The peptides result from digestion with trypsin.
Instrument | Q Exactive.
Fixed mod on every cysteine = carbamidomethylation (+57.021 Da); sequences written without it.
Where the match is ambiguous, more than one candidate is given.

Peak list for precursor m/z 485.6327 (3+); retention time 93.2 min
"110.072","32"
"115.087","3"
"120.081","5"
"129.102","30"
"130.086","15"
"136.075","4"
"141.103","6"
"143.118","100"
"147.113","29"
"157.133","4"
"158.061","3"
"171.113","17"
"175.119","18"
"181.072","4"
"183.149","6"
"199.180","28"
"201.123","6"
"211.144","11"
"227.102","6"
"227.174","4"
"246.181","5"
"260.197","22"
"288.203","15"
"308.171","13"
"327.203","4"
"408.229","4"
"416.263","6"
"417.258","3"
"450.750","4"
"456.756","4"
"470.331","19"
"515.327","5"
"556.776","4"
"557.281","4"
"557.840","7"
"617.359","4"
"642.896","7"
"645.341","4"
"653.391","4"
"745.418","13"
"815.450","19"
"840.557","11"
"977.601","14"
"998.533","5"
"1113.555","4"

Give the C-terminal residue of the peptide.
Lysine (K).

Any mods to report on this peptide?
No.

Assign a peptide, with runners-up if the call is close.
GIAVHHSGLLPLIK
Estimated confidence: secure
Alternative assignments: none

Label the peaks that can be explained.
147.113 is y1+, 260.197 is y2+, 470.331 is y4+, 840.557 is y8+, 557.840 is y10++, 642.896 is y12++, 171.113 is b2+, 308.171 is b6++, 129.102 is y1-H2O+, 130.086 is y1-NH3+, 143.118 is a2+, 183.149 is internal-LP-CO, 199.180 is internal-LL-CO, 211.144 is internal-LP, 227.174 is internal-LL, 110.072 is immonium H

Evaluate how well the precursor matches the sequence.
Computed m/z 485.6329, giving -0.4 ppm error.

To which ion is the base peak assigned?
m/z 143.118 corresponds to a2+, i.e. the first 2 residues (GI), charge 1+, minus CO.

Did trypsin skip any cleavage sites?
Zero missed sites.